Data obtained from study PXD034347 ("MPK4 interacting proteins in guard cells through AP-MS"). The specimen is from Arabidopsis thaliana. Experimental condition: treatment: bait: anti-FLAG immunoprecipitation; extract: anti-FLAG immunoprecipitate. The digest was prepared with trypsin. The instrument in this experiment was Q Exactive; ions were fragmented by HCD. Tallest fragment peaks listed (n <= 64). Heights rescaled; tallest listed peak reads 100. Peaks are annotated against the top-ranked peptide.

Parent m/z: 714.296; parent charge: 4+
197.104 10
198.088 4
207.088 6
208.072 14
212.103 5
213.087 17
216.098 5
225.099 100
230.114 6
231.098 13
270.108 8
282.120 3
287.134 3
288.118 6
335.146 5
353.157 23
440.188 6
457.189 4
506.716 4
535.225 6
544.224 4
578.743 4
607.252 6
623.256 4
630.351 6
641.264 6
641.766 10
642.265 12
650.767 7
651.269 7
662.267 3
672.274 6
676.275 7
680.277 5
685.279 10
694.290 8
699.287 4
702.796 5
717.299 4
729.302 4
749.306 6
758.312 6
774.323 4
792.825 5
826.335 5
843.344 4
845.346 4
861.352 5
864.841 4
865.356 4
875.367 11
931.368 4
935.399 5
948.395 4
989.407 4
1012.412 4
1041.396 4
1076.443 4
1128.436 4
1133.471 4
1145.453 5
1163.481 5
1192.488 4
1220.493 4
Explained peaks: 623.256 = y7 | 225.099 = b2 | 353.157 = b3 | 440.188 = b4 | 875.367 = b8 | 1012.412 = b9 | 506.716 = b9^2 | 535.225 = b10^2 | 578.743 = b11^2 | 607.252 = b12^2 | 650.767 = b13^2 | 694.290 = b14^2 | 758.312 = b15^2 | 845.346 = b17^2 | 230.114 = y2-H2O | 231.098 = y2-NH3 | 287.134 = y3-H2O | 288.118 = y3-NH3 | 207.088 = b2-H2O | 335.146 = b3-H2O | 672.274 = b6-H2O | 729.302 = b7-H2O | 641.766 = b13-H2O^2 | 685.279 = b14-H2O^2 | 749.306 = b15-H2O^2 | 792.825 = b16-H2O^2 | 864.841 = b18-H2O^2 | 197.104 = a2 | 198.088 = internal QS-H2O | 216.098 = internal QS | 282.120 = internal HGS | 642.265 = b13-H2O^2 13C | 651.269 = b13^2 13C
Candidates, best first:
1. SHQSSYGQHGSGSSQSSGYGQHGSSSGQT, 90%
Elemental formula: C112H164N40O49
Calculated monoisotopic mass: 2853.1571 Da
Intensity explained: 66%
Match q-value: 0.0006
Source protein: Filaggrin-2 (FLG2, Q5D862)
Organism: Homo sapiens
Cleavage: one end was not made by the enzyme
Stretches of unproven order: S1-H2, S5-Q8, G18-H22, G23-T29